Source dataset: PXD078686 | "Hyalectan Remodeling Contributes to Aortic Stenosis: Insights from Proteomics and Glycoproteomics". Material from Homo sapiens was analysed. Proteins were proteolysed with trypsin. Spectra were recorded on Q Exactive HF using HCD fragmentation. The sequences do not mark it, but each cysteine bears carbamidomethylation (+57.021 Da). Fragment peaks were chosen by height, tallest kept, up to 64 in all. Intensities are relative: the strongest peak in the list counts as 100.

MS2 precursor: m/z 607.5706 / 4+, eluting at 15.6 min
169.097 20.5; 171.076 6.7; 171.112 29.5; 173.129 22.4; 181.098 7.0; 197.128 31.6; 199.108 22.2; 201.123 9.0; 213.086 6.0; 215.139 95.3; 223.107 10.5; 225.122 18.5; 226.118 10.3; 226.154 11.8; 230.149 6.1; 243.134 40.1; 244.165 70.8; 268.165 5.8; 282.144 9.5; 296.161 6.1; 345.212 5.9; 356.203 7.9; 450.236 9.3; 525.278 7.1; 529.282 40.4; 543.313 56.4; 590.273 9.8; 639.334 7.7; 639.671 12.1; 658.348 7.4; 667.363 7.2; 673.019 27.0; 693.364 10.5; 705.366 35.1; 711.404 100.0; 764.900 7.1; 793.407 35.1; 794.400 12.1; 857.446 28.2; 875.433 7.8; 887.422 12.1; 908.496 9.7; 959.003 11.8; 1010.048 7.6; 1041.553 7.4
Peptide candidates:
- ELAPTTTKGPTSTTSDKPAPTTPK (99%)
Mods: none; Formula: C104H175N27O39; Error: -0.3 ppm; Intensity explained: 76%; Bond coverage: 12 of 23; From protein: Proteoglycan 4 (PRG4, Q92954); Location: 801-824; Species: Homo sapiens; Observed mass: 2426.253 Da; Residues the ladder does not order: E1-L2, P10-T14, S15-K17, P18-A19, P20-T21, P23-K24
Fragment annotation:
169.097 20.5 internal AP; 171.076 6.7 ?; 171.112 29.5 internal PT-CO; 173.129 22.4 ?; 181.098 7.0 internal PT-H2O; 197.128 31.6 ?; 199.108 22.2 internal PT; 201.123 9.0 ?; 213.086 6.0 ?; 215.139 95.3 a2; 223.107 10.5 ?; 225.122 18.5 b2-H2O; 226.118 10.3 ?; 226.154 11.8 y2-H2O; 230.149 6.1 internal TK; 243.134 40.1 b2; 244.165 70.8 y2; 268.165 5.8 ?; 282.144 9.5 ?; 296.161 6.1 b3-H2O; 345.212 5.9 y3; 356.203 7.9 y7++; 450.236 9.3 ?; 525.278 7.1 ?; 529.282 40.4 y16+++; 543.313 56.4 y5; 590.273 9.8 ?; 639.334 7.7 y19+++; 639.671 12.1 y19+++ iso1; 658.348 7.4 ?; 667.363 7.2 ?; 673.019 27.0 y20+++; 693.364 10.5 ?; 705.366 35.1 y21+++; 711.404 100.0 y7; 764.900 7.1 y15++; 793.407 35.1 y16++; 794.400 12.1 ?; 857.446 28.2 y17++; 875.433 7.8 ?; 887.422 12.1 ?; 908.496 9.7 ?; 959.003 11.8 ?; 1010.048 7.6 ?; 1041.553 7.4 y10